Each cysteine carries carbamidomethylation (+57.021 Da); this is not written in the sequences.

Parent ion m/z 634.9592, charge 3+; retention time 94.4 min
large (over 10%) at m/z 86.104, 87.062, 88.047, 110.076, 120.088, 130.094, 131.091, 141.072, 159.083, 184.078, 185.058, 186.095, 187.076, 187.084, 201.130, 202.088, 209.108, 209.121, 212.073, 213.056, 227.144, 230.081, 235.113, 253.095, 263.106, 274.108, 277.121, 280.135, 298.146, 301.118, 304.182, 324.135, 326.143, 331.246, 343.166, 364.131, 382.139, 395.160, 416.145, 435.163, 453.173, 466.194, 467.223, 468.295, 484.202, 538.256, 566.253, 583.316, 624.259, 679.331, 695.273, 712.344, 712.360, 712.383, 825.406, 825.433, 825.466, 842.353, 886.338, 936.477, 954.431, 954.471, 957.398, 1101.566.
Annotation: {"159.083": "a2+", "187.076": "b2+", "301.118": "b3+", "331.246": "y3+", "416.145": "b4+", "468.295": "y4+", "583.316": "y5+", "679.331": "y12-NH3++", "712.360": "y6+", "825.433": "y7+", "936.477": "y8-H2O+", "954.471": "y8+", "1101.566": "y9+"}
Proposed sequence: DANDLSADFELEDHAIK, probability 0.99
Calculated mass: 1901.8643 Da | Error: -4.5 ppm | Explained intensity: 25% | Cleavages seen: 10 of 16 | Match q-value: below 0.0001 | Organism: Helicobacter pylori | Observed mass: 1901.856 Da | Stretches of unproven order: D1-A2, L5-D8, A15-K17

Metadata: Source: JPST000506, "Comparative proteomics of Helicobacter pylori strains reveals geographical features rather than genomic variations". Sample conditions: organism: Helicobacter pylori. The digest was prepared with trypsin.